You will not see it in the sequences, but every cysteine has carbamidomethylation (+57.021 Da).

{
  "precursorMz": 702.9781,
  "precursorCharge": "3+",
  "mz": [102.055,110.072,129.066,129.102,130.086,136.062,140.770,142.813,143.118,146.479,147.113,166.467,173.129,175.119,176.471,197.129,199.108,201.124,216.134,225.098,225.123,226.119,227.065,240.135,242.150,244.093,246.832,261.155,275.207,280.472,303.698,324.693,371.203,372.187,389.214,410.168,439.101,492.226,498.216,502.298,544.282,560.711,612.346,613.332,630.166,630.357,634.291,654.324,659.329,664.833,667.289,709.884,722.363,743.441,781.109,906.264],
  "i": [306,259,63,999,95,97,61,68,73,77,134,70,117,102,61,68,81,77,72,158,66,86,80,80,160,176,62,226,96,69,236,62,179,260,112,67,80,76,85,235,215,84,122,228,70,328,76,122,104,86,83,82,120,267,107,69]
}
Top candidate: no peptide assigned
Measured neutral mass: 2105.912 Da

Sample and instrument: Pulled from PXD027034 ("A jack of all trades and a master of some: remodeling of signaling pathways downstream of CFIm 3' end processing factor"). The sample was taken from Homo sapiens. Experimental condition: material: cultured cells (cell line). Acquired on Q Exactive HF.